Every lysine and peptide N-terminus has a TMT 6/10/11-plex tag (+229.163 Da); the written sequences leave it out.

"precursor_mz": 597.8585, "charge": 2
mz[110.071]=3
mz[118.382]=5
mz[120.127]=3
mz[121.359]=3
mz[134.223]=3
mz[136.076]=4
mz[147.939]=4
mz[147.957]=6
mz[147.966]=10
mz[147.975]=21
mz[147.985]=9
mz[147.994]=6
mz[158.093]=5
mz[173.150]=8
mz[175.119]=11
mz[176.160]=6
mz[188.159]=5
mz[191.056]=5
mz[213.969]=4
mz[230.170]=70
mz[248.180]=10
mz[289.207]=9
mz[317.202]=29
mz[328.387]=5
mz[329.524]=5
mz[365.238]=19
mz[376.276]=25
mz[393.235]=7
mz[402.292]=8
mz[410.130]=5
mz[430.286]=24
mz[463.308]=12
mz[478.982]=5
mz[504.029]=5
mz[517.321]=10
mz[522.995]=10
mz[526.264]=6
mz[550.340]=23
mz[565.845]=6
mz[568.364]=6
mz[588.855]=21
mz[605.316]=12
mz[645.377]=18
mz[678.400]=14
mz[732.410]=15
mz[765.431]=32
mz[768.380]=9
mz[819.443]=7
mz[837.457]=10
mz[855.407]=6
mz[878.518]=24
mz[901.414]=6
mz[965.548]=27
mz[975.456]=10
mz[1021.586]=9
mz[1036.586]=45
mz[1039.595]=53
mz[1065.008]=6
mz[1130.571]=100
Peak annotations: [(230.170, "cleaved tag"), (289.207, "a1"), (317.202, "b1"), (376.276, "y1"), (402.292, "a2"), (430.286, "b2"), (463.308, "y2"), (517.321, "b3"), (550.340, "y3"), (588.855, "parent-H2O 2+"), (645.377, "b4"), (678.400, "y4"), (732.410, "b5"), (765.431, "y5"), (819.443, "b6"), (878.518, "y6")]
Potential peptides:
- SLSQSSK: 0.99
Modified residues: only the fixed ones
Elemental formula: C45[13C]8H93N11[15N]2O17
Calculated mass: 1193.7021 Da
Protein match: E3 ubiquitin-protein ligase RBBP6 (RBBP6, A0A8C0P358)
Species: Canis lupus
Measured neutral mass: 1193.702 Da

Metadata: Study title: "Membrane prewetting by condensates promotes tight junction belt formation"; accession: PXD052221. Organism of origin: Canis lupus familiaris. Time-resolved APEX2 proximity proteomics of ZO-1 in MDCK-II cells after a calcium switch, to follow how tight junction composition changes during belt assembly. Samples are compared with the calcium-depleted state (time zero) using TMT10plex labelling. Sample details: strain: MDCK-II. Digest: trypsin. Instrument: Orbitrap Fusion Lumos.